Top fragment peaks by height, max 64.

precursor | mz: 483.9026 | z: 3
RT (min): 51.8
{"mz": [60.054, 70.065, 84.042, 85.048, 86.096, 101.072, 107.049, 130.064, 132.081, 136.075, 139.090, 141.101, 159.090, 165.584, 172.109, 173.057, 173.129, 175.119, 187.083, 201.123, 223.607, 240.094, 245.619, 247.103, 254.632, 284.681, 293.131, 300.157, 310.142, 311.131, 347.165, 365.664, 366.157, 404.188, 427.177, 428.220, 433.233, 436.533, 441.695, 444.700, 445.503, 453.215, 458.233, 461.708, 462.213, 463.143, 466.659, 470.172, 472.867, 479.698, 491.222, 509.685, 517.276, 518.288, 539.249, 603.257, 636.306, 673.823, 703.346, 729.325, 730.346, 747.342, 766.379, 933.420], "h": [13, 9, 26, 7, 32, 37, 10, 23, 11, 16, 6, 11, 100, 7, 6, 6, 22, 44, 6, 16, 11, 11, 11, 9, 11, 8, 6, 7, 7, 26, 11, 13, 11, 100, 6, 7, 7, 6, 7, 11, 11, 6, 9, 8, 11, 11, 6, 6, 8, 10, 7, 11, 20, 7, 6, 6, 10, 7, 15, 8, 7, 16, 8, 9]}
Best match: QAQYQQWLGGDR 99%
PTMs: none
Error: +4.3 ppm
Explained intensity: 50%
Cleavages seen: 6 of 11
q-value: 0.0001
Peaks accounted for: 159.090 is imm. W | 404.188 is y4 | 175.119 is y1 | 101.072 is a1 | 86.096 is imm. L/I | 311.131 is b3-NH3 | 517.276 is y5 | 747.342 is b6 | 136.075 is imm. Y | 703.346 is y6 | 347.165 is y3 | 933.420 is b7 | 729.325 is b6-H2O | 491.222 is b4 | 172.109 is a2 | 173.057 is int(GD)

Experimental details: The sample derives from Haloferax mediterranei ATCC 33500. Sample details: strain: R-4 (ATCC 33500); material: membrane fraction (detergent micelles); genotype: wild type; treatment: anaerobic with 50 mM nitrate (denitrifying); time: 6 days anaerobic incubation; medium: 20% salt water with 0.5% yeast extract; extract: Triton X-100 solubilised membrane proteins; method: reversed-phase peptide LC, positive ESI QTOF, Auto MS/MS. The digestion used trypsin. MS2 fragmentation method: CID.